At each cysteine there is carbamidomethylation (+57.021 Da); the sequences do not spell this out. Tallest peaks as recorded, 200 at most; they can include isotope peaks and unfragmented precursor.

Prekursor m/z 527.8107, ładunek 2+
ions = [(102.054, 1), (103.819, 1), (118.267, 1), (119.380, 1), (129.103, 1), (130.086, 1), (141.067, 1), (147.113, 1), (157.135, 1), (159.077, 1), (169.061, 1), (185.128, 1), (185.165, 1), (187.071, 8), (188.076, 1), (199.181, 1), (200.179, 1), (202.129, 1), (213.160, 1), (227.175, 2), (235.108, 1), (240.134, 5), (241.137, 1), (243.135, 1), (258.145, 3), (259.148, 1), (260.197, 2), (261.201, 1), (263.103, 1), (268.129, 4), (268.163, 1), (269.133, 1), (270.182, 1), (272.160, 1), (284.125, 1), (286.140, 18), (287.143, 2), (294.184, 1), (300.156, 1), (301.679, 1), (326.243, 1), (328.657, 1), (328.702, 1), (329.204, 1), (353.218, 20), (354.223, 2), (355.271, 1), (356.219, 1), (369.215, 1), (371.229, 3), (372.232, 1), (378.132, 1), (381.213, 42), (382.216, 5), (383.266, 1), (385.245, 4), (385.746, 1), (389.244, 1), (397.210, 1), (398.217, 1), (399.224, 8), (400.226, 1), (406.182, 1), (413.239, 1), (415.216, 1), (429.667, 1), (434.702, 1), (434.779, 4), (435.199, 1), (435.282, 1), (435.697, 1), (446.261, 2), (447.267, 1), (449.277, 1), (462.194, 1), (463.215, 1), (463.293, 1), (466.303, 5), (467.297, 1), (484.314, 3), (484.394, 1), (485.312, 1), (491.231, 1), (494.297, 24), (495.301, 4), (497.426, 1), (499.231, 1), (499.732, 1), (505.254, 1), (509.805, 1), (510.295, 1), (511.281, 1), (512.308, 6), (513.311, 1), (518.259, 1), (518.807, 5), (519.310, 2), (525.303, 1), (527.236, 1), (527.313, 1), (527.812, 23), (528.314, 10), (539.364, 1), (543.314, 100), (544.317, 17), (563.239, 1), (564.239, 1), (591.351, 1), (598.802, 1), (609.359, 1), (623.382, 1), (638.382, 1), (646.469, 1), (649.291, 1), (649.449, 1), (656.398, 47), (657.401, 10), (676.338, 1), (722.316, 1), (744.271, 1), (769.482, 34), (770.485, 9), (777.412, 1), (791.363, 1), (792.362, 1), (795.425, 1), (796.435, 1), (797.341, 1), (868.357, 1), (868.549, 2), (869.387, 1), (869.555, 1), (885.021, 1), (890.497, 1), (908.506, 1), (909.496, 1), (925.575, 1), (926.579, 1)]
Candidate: EGVILPGEIK
P(correct): 99%
PTMs: none
Chemical formula: C48H83N11O15
Theoretical neutral mass: 1053.6070 Da
Mass error: -0.2 ppm
Explained intensity: 90%
Order not fixed by the main ion series: none
Identified fragments: 102.054 (a1), 129.103 (y1-H2O), 130.086 (y1-NH3), 147.113 (y1), 159.077 (a2), 169.061 (b2-H2O), 185.165 (int VI-CO), 187.071 (b2), 188.076 (b2 13C), 199.181 (int IL-CO), 213.160 (int VI), 227.175 (int IL), 243.135 (int EI), 258.145 (a3), 259.148 (a3 13C), 260.197 (y2), 261.201 (y2 13C), 268.129 (b3-H2O), 268.163 (int LPG), 269.133 (b3-H2O 13C), 270.182 (int GVI), 272.160 (y5++), 284.125 (int PGE), 286.140 (b3), 287.143 (b3 13C), 300.156 (int GEI), 326.243 (int VIL), 328.702 (y6++), 329.204 (y6++ 13C), 371.229 (y3-H2O), 372.232 (y3-H2O 13C), 381.213 (b4-H2O), 382.216 (b4-H2O 13C), 383.266 (int GVIL), 385.245 (y7++), 385.746 (y7++ 13C), 389.244 (y3), 397.210 (int LPGE), 398.217 (int LPGE 13C), 399.224 (b4), 400.226 (b4 13C), 434.779 (y8++), 435.282 (y8++ 13C), 446.261 (y4), 447.267 (y4 13C), 463.293 (y9++), 484.314 (a5), 485.312 (a5 13C), 494.297 (b5-H2O), 495.301 (b5-H2O 13C), 512.308 (b5), 513.311 (b5 13C), 518.807 (precursor-H2O++), 519.310 (precursor-H2O++ 13C), 525.303 (y5-H2O), 527.812 (precursor++), 528.314 (precursor++ 13C), 543.314 (y5), 544.317 (y5 13C), 591.351 (b6-H2O), 609.359 (b6), 638.382 (y6-H2O), 656.398 (y6), 657.401 (y6 13C), 769.482 (y7), 770.485 (y7 13C), 777.412 (b8-H2O), 795.425 (b8), 796.435 (b8 13C), 868.549 (y8), 869.555 (y8 13C), 890.497 (b9-H2O), 908.506 (b9), 925.575 (y9), 926.579 (y9 13C)

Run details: Recorded for this sample: run type: standard. Frag. method: HCD. No biological sample was used; the peptides were synthesised.